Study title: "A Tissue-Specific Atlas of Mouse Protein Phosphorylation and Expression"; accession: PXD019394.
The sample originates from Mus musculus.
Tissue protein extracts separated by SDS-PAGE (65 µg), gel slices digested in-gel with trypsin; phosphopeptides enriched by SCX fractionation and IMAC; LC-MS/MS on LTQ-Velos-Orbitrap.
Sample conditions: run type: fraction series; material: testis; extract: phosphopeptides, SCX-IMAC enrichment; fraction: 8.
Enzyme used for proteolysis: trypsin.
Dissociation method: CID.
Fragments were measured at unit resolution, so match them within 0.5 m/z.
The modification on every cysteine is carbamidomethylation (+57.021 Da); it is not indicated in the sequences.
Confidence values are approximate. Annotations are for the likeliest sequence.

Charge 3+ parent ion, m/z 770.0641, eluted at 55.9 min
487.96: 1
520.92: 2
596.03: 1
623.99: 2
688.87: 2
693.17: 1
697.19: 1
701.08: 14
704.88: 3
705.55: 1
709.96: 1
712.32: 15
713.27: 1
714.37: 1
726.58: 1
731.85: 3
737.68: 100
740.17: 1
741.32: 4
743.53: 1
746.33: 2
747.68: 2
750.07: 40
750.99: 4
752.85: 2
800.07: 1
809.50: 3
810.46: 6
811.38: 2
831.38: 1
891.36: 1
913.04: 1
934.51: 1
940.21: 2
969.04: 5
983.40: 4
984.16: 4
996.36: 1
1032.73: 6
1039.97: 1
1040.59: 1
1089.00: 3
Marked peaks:
m/z 520.92: y9 2+
m/z 750.07: y13 2+
m/z 940.21: y16 2+
m/z 1089.00: y19 2+
m/z 810.46: b7
m/z 701.08: y13-H3PO4 2+
m/z 983.40: y18-H3PO4 2+
m/z 712.32: b7-H3PO4
m/z 809.50: b8-H3PO4
m/z 737.68: precursor-H3PO4 3+
m/z 713.27: b7-H3PO4 13C
m/z 811.38: b7 13C
Peptide matches: {"MLGQKAT(ph)PPPS(ph)PLLSELLKK": "85%"}
Mods: phosphorylation on T7 and phosphorylation on S11
Molecular formula: C98H172N24O33P2S
Precursor error: -0.4 ppm
Matched intensity: 76%
Bonds covered: 4 of 19
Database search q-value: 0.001
Organism: Mus musculus
Observed mass: 2307.170 Da
Order not shown by the fragments: L2-Q4, K5-T7, P8-S11, P12-K20